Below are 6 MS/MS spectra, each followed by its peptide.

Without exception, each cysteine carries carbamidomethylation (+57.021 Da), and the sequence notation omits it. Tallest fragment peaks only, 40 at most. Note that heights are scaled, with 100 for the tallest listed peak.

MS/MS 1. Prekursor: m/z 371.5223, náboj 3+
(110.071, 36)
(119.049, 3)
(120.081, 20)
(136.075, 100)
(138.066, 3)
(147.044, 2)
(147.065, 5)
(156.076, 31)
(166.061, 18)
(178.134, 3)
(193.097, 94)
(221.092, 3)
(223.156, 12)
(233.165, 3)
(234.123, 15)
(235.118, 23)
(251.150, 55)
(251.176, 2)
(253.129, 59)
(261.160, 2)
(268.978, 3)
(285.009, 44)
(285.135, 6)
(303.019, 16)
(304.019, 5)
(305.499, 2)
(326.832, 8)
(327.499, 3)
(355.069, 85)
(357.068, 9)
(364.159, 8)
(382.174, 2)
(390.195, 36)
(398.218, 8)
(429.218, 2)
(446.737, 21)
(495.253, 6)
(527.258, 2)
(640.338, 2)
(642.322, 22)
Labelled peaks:
y1 +H	156.076
y2 +P	253.129
y3 +E	382.174
y4 +L	495.253
y5 +F	642.322
y6++ +H	390.195
y7++ +L	446.737
b2 +GY	221.092
y1-H2O	138.066
y2-H2O	235.118
y3-H2O	364.159
a2	193.097
int(LH-CO)	223.156
int(FL-CO)	233.165
int(LH)	251.150
int(FL)	261.160
int(HF)	285.135
int(LHF)	398.218
int(HFLE)	527.258
imm. H	110.071
imm. F	120.081
imm. Y	136.075
Leading candidate: GYLHFLEPH
Est. probability: 0.99
Precursor mass error: -0.0 ppm | Share of listed intensity explained: 71% | Order taken from the database: G1-Y2

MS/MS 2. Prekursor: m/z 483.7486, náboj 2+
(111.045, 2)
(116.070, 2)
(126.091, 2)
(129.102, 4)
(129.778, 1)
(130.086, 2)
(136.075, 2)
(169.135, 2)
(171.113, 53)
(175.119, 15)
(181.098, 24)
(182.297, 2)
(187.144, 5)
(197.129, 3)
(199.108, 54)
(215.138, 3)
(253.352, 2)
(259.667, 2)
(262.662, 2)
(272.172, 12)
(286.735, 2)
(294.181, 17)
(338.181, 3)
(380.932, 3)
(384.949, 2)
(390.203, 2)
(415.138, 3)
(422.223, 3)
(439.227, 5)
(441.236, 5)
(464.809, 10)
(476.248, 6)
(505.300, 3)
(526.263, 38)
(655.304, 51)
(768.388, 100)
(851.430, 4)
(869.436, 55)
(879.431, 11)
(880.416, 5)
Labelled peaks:
y1 +R	175.119
y2 +Y	338.181
y3 +T	439.227
y4 +S	526.263
y5 +E	655.304
y6 +L	768.388
y7 +T	869.436
b2 +PT	199.108
b4 +LE	441.236
y7-H2O	851.430
b2-H2O	181.098
b3-H2O	294.181
a2	171.113
int(TL-CO)	187.144
int(TL-H2O)	197.129
int(TL)	215.138
imm. Y	136.075
Leading candidate: PTLESTYR
Est. probability: 0.99
Precursor mass error: +0.9 ppm | Share of listed intensity explained: 84% | Order taken from the database: none

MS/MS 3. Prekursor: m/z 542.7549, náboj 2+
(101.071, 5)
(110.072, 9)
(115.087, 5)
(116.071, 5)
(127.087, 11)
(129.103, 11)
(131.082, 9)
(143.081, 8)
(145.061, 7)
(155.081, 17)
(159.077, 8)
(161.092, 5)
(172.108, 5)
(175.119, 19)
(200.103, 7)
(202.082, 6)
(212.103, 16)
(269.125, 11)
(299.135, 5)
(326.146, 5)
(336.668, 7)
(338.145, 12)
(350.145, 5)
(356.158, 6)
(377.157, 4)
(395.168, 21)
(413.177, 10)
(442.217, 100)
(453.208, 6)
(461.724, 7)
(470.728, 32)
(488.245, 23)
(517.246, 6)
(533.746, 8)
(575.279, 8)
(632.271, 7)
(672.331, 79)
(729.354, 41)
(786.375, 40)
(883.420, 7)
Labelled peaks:
y1 +R	175.119
y4 +PSE	488.245
y5 +S	575.279
y6 +P	672.331
y6++	336.668
y7 +G	729.354
y8 +G	786.375
y9 +P	883.420
y9++	442.217
y10++ +G	470.728
b2 +SG	145.061
b3 +G	202.082
b4 +P	299.135
b5 +G	356.158
b6 +G	413.177
y10-H2O++	461.724
b5-H2O	338.145
b6-H2O	395.168
p-H2O++	533.746
int(GP-CO)	127.087
int(GP)	155.081
int(GGP)	212.103
int(GGPG)	269.125
Leading candidate: SGGPGGPSPSER
Est. probability: 0.99
Precursor mass error: +0.7 ppm | Share of listed intensity explained: 82% | Order taken from the database: S1-G2, P9-E11

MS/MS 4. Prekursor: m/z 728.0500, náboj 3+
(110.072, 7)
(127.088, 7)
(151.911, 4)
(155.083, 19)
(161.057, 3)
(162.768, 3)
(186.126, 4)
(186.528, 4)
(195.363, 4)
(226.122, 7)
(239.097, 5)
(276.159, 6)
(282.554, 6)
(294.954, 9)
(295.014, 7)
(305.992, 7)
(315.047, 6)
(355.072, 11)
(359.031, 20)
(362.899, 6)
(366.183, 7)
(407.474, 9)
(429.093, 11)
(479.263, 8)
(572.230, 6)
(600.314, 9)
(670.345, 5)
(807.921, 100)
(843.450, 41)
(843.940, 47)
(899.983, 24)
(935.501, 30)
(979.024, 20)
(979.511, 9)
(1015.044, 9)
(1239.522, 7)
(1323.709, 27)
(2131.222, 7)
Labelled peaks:
y2 +EK	276.159
y12	1323.709
y15++ +PGH	807.921
y16++ +A	843.450
y17++ +L	899.983
y18++ +A	935.501
y19++ +S	979.024
b2 +GP	155.083
b3 +A	226.122
b5-H2O	366.183
b6-H2O	479.263
a2	127.088
imm. H	110.072
Leading candidate: GPASALAPGHPAERPPLATDEK
Est. probability: 0.90
Precursor mass error: +4.7 ppm | Share of listed intensity explained: 58% | Order taken from the database: G1-P2, P8-H10, P11-D20, E21-K22

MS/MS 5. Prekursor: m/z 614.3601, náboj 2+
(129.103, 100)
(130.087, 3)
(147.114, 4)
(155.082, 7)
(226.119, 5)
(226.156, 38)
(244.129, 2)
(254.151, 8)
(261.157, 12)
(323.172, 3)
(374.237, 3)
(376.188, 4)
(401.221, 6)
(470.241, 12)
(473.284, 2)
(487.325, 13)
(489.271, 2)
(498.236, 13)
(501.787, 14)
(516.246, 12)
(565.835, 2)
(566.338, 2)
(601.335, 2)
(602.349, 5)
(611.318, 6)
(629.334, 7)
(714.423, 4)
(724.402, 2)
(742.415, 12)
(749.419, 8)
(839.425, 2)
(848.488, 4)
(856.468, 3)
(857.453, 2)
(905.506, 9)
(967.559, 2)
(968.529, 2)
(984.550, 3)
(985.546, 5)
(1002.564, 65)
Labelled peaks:
y1 +K	147.114
y2 +N	261.157
y3 +I	374.237
y4 +L	487.325
y5 +D	602.349
y6 +F	749.419
y7 +V	848.488
y8 +G	905.506
y9 +P	1002.564
y9++	501.787
y10++ +K	565.835
b2 +PK	226.156
b9	967.559
y1-H2O	129.103
y1-NH3	130.087
y2-NH3	244.129
y9-H2O	984.550
y9-NH3	985.546
int(PG)	155.082
int(PGV)	254.151
int(FDL)	376.188
int(PGVF)	401.221
int(FDLI)	489.271
int(PGVFD)	516.246
int(PGVFDL)	629.334
y10++ isotope	566.338
Leading candidate: PKPGVFDLINK
Est. probability: 0.99
Precursor mass error: +2.7 ppm | Share of listed intensity explained: 83% | Order taken from the database: none

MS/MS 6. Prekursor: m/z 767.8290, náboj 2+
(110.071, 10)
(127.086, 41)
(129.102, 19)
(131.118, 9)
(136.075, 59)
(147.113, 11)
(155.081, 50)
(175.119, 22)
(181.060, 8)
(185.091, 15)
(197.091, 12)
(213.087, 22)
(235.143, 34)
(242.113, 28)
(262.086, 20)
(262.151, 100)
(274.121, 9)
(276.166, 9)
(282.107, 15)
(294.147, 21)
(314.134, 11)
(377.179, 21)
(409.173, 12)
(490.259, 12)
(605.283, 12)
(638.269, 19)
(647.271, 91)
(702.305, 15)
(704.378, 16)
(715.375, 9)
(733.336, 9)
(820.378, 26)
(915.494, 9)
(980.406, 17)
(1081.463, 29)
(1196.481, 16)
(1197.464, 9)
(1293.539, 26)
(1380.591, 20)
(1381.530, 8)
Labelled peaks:
y1 +R	175.119
y2 +S	262.151
y3 +N[+0.9840]	377.179
y4 +L	490.259
y5 +D	605.283
y6 +Q	733.336
y7 +S	820.378
y8 +C	980.406
y9 +T	1081.463
y10 +D	1196.481
y11 +P	1293.539
y11++	647.271
b2 +GP	155.081
b3 +S	242.113
y11-H2O++	638.269
a2	127.086
int(PS)	185.091
int(PD)	213.087
int(TC)	262.086
int(PDT)	314.134
Leading candidate: GPSPDTCSQDLN[+0.9840]SR
Est. probability: 0.99
Precursor mass error: +4.5 ppm | Share of listed intensity explained: 65% | Order taken from the database: G1-P2

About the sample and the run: The sample derives from Homo sapiens. Acquired with HCD fragmentation.